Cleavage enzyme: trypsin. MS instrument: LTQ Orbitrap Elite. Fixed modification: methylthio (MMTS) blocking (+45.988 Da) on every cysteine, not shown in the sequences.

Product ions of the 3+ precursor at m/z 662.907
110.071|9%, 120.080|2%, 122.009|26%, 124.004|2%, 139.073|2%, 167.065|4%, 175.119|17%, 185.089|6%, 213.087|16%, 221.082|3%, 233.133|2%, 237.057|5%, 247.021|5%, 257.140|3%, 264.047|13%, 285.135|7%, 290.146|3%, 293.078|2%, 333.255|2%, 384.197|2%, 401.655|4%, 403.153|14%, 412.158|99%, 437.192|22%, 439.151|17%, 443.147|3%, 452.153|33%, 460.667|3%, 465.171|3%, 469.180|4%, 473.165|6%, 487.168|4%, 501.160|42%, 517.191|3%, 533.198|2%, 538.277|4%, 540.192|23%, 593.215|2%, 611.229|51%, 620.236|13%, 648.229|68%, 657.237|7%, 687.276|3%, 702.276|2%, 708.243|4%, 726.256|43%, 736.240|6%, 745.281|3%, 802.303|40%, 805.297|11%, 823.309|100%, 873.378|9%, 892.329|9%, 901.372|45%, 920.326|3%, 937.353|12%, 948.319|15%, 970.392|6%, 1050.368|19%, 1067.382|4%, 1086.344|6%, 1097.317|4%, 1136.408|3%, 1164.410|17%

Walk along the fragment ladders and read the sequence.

Neutral mass 1985.699 Da (precursor m/z 662.907, 3+).

From the C-terminus, the y series, with water plus one proton (19.018) as its origin:
y1 175.119: +156.101 = R
y2 290.146: +115.027 = D
y4 540.192: +250.046 = possibly C(+45.99) + T (order not shown)
y5 611.229: +71.037 = A
y6 726.256: +115.027 = D
y7 823.309: +97.053 = P
y8 937.353: +114.044 = N
y9 1086.344: +148.991 = C(+45.99)
Last y ion to MH+: 900.36 = a gap of unknown composition

From the N-terminus, the b series, with one proton (1.007) as its origin:
b? 501.160: +500.153 = a gap of unknown composition
b? 648.229: +147.069 = F
b? 745.281: +97.052 = P
b? 802.303: +57.022 = G
b? 901.372: +99.069 = V
b? 1050.368: +148.996 = C(+45.99)
b? 1164.410: +114.042 = N

Together the steps give <gap 500.153>FPGVCNPDA<gap 250.046>DR, with each open stretch written as its mass.

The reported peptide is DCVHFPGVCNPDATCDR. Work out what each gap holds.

500.153 = DC[+45.9877]VH (calculated 500.151)
250.046 = TC[+45.9877] (calculated 250.045)
Total: 1985.702 Da calculated, 1985.699 Da from the precursor.

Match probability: 0.99
Peak annotations: 110.071 = imm. H, 120.080 = imm. F, 175.119 = y1, 213.087 = internal-PD, 247.021 = b2-H2O, 257.140 = internal-HF-CO, 264.047 = internal-CN, 285.135 = internal-HF, 290.146 = y2, 401.655 = b7++, 403.153 = y7-H2O++, 412.158 = y7++, 460.667 = y8-NH3++, 469.180 = y8++, 473.165 = a4, 501.160 = b4, 517.191 = internal-PGVCN, 533.198 = internal-CVHF, 540.192 = y4, 593.215 = y10++, 611.229 = y5, 620.236 = a5, 648.229 = b5, 657.237 = p-NH3+++, 708.243 = y6-H2O, 726.256 = y6, 745.281 = b6, 802.303 = b7, 805.297 = y7-H2O, 823.309 = y7, 873.378 = a8, 901.372 = b8, 920.326 = y8-NH3, 937.353 = y8, 1050.368 = b9, 1086.344 = y9, 1164.410 = b10